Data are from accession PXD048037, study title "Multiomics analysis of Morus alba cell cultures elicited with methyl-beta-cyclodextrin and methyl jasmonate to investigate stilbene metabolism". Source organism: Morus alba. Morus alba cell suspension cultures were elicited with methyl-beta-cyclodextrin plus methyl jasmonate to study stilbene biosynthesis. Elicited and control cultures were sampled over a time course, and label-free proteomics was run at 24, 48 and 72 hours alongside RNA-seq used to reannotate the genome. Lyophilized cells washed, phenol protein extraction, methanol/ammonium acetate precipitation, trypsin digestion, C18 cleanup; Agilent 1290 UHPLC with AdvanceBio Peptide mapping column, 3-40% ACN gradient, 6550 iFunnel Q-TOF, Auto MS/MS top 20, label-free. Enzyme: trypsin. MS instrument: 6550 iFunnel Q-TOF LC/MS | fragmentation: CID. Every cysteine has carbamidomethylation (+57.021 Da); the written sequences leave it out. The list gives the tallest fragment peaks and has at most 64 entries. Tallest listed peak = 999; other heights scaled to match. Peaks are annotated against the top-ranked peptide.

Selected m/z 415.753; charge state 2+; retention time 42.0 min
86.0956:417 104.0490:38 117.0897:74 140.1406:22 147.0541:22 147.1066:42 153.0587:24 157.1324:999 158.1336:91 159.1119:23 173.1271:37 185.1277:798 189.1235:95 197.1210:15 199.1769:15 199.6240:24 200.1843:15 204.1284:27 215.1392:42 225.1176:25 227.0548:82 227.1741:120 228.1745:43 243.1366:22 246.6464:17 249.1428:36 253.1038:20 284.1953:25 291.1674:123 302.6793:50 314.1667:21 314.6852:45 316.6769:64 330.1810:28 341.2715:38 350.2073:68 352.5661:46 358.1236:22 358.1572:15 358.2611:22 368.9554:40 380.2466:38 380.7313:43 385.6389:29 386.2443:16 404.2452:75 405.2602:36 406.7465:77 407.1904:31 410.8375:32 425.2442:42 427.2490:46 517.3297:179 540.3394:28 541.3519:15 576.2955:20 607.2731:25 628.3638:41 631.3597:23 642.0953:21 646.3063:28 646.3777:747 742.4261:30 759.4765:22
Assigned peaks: immonium L/I 86.0956 | a2 157.1324 | a2 M+1 158.1336 | b2 185.1277 | internal-LL 227.1741 | y3 291.1674 | b3 314.1667 | y6-H2O^2+ 314.6852 | y4-H2O 386.2443 | y4 404.2452 | p-H2O^2+ 406.7465 | b4 427.2490 | y5 517.3297 | b5 540.3394 | y6-H2O 628.3638 | y6 646.3777 | y7-NH3 742.4261
Suggested sequence: AIELLSGK
Posterior probability: 90%
Mods: none
Explained intensity: 71%
Bond coverage: 4 of 7
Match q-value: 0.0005
Source protein: DUF642 domain-containing protein (L484_021680, W9S6P4)
Observed mass: 829.491 Da
Residues whose order the peaks leave open: A1-I2, S6-K8